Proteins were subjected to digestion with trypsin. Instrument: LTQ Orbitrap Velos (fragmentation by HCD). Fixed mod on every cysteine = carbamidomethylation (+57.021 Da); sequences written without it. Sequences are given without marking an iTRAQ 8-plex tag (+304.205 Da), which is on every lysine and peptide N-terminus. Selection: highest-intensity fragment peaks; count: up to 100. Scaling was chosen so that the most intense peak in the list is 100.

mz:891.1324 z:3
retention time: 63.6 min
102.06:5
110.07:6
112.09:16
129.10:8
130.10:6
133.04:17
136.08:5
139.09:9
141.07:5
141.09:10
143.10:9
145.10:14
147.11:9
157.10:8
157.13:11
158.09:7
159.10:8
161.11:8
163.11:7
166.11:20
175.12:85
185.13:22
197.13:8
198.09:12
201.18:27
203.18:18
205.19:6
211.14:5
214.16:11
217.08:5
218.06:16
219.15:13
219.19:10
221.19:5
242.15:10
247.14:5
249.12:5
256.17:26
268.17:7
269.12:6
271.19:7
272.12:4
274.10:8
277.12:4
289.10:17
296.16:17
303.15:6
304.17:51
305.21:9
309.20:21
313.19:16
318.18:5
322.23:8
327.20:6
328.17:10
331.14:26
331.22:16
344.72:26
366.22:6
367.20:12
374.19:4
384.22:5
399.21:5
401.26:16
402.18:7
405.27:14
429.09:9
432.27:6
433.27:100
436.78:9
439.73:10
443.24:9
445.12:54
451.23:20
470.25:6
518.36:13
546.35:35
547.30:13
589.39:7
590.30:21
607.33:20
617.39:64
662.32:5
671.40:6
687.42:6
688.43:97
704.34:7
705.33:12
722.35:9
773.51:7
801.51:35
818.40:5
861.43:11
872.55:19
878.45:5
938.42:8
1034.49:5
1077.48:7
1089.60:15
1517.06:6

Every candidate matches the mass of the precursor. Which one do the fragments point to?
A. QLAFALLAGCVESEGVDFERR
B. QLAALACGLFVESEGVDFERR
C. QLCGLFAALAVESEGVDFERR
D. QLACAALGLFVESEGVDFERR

The answer is B. Compare the matched b and y ions: 11 for A, 15 for B, 10 for C and 12 for D.

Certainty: secure
Matched peaks: y1+ = 175.12, y2+ = 331.22, y2++ = 166.11, y4+ = 607.33, y4++ = 304.17, y5+ = 722.35, y7+ = 878.45, y7++ = 439.73, b1+ = 433.27, b2+ = 546.35, b3+ = 617.39, b4+ = 688.43, b5+ = 801.51, b6+ = 872.55, b8+ = 1089.60, y1-NH3+ = 158.09, y3-NH3+ = 443.24, y4-NH3+ = 590.30, y5-H2O+ = 704.34, y5-NH3+ = 705.33, y7-NH3+ = 861.43, y9-NH3+ = 1077.48, b4-NH3+ = 671.40, a1+ = 405.27, a2+ = 518.36, a5+ = 773.51, GV-CO internal = 129.10, GV internal = 157.10, LA-CO internal = 157.13, LA internal = 185.13, ES internal = 217.08, CG internal = 218.06, FV-CO internal = 219.15, FV internal = 247.14, FE-CO internal = 249.12, LAA internal = 256.17, GVD internal = 272.12, SEG internal = 274.10, FE internal = 277.12, ACG internal = 289.10, GLF internal = 318.18, AALA internal = 327.20, CGL internal = 331.14, LACG internal = 402.18, immonium E = 102.06, immonium R-NH3 = 112.09, immonium C(cam) = 133.04, tag ion = 305.21